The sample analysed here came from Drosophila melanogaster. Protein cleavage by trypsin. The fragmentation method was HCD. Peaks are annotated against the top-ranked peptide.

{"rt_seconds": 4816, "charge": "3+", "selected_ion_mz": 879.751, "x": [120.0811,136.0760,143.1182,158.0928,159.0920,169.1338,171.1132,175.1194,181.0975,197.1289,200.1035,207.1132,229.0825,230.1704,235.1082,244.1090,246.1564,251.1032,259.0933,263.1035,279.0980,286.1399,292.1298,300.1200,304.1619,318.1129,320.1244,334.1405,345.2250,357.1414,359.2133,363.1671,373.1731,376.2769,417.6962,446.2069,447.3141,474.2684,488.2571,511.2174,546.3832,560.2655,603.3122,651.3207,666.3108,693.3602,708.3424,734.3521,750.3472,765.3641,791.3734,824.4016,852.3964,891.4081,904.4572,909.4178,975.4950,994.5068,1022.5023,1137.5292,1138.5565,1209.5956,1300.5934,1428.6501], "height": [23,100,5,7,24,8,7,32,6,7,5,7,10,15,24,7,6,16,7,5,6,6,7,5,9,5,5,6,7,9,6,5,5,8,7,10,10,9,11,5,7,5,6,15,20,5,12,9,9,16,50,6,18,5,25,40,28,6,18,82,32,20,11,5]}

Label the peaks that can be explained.
175.1194 -> y1 +R; 246.1564 -> y2 +A; 345.2250 -> y3 +V; 474.2684 -> y4 +E; 603.3122 -> y5 +E; 734.3521 -> y6 +M; 791.3734 -> y7 +G; 904.4572 -> y8 +I; 975.4950 -> y9 +A; 1138.5565 -> y10 +Y; 1209.5956 -> y11 +A; 359.2133 -> b1 +(+229.16)-E; 488.2571 -> b2 +E; 651.3207 -> b3 +Y; 708.3424 -> b4 +G; 765.3641 -> b5 +G; 852.3964 -> b6 +S; 909.4178 -> b7 +G; 1022.5023 -> b8 +L; 1137.5292 -> b9 +D; 1300.5934 -> b10 +Y; 1428.6501 -> b11 +Q; 158.0928 -> y1-NH3; 891.4081 -> b7-H2O; 824.4016 -> a6; 994.5068 -> a8; 143.1182 -> int(GL-CO); 171.1132 -> int(GL); 200.1035 -> int(QA); 207.1132 -> int(AY-CO); 235.1082 -> int(AY); 251.1032 -> int(DY-CO); 259.0933 -> int(EE); 279.0980 -> int(DY); 286.1399 -> int(GLD); 292.1298 -> int(YQ); 318.1129 -> int(GME); 363.1671 -> int(YQA); 373.1731 -> int(SGLD); 136.0760 -> imm(Y); 230.1704 -> whole tag

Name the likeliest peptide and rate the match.
(+229.16)-EEYGGSGLDYQAYAIGMEEVAR [99%]

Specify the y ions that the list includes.
y1, y2, y3, y4, y5, y6, y7, y8, y9, y10 and y11.

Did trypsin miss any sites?
None were missed.

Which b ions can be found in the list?
b1, b2, b3, b4, b5, b6, b7, b8, b9, b10 and b11.